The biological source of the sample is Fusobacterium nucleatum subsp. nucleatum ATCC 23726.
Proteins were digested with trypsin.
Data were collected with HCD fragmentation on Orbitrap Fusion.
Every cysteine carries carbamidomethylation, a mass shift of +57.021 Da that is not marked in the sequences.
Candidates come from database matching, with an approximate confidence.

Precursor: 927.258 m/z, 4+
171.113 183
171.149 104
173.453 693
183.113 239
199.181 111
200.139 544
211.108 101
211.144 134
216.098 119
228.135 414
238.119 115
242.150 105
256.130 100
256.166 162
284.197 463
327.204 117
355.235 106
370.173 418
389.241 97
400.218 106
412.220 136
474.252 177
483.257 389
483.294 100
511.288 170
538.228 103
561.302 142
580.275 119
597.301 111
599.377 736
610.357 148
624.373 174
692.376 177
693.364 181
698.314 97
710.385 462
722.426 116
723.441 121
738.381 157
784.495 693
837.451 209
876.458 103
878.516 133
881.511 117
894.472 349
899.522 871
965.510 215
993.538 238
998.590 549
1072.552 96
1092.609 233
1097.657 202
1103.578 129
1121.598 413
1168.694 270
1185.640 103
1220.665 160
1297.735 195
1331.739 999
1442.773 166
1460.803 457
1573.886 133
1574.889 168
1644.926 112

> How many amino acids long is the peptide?
37 residues.

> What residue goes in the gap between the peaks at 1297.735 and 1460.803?
The residue mass of tyrosine (Y) is 163.063, which matches the gap of 163.068.

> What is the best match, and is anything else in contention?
{"QVPSGQLPSAVGVVVQNTGTAAAIYEAVVN(+0.98)GKPLIEK": "98%"}

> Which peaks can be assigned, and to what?
899.522 → y8
599.377 → y5
784.495 → y7
998.590 → y9
200.139 → a2
710.385 → b7
1460.803 → y13
370.173 → int(PSGQ)
228.135 → b2
1121.598 → b12
483.257 → int(PSGQL)
894.472 → b9
1168.694 → y11
965.510 → b10
1097.657 → y10
1297.735 → y12
171.113 → int(AV)
693.364 → b7-NH3
692.376 → b7-H2O
511.288 → int(PSAVGV)
1574.889 → y14 iso1
256.166 → int(VGV)
1220.665 → b13
412.220 → b4
211.144 → int(LP)
1573.886 → y14
1103.578 → b12-H2O
216.098 → int(NT)
580.275 → b6-NH3
327.204 → int(VVQ)
881.511 → y8-H2O
238.119 → int(PSA-H2O)
1644.926 → y15
597.301 → b6
355.235 → y6-H2O²⁺
400.218 → int(VN(+0.98)GK)
242.150 → int(QL)
1185.640 → y23-NH3²⁺
876.458 → b9-H2O
211.108 → b2-NH3
256.130 → int(PSA)
389.241 → y3

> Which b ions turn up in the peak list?
b2, b4, b6, b7, b9, b10, b12 and b13.

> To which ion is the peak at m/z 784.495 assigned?
The ion observed at m/z 784.495 is y7. It represents the last 7 residues (GKPLIEK), charge 1+.

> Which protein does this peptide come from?
Ion-translocating oxidoreductase complex subunit C (rnfC, D5RF80), residues 253 to 289.